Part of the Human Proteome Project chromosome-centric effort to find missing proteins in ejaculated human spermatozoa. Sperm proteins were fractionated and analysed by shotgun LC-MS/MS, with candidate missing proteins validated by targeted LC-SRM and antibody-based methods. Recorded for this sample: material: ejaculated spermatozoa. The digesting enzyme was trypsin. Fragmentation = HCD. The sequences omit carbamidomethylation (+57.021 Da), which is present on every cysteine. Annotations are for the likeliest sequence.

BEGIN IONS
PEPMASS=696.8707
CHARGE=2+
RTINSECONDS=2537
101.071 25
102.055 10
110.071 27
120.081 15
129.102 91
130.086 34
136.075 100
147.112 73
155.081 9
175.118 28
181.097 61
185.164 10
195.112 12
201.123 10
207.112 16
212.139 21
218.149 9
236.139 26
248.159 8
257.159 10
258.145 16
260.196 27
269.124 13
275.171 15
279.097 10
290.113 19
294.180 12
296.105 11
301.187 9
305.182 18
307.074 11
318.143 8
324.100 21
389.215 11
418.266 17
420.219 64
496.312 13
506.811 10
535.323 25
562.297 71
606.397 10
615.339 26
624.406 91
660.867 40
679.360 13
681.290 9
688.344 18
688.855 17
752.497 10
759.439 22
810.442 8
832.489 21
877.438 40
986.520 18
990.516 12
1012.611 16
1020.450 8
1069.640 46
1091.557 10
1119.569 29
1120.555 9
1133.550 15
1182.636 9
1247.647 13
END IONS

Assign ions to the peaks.
m/z 136.075: immonium Y
m/z 129.102: y1-18
m/z 624.406: y6
m/z 147.112: y1
m/z 1069.640: y10
m/z 130.086: y1-17
m/z 260.196: y2
m/z 615.339: y11^2
m/z 535.323: y10^2
m/z 324.100: b2
m/z 1012.611: y9
m/z 1133.550: b10
m/z 389.215: internal PYK
m/z 296.105: a2
m/z 752.497: y7
m/z 506.811: y9^2
m/z 1020.450: b9
m/z 318.143: internal GPY

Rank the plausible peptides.
YCGPYKPPGILK
Posterior probability: 99%

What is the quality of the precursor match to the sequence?
Taking 696.8708 as the calculated m/z, the error equals -0.2 ppm.

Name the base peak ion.
The ion observed at m/z 136.075 is immonium Y. It represents the immonium ion of tyrosine.

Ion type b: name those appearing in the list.
b2, b9 and b10.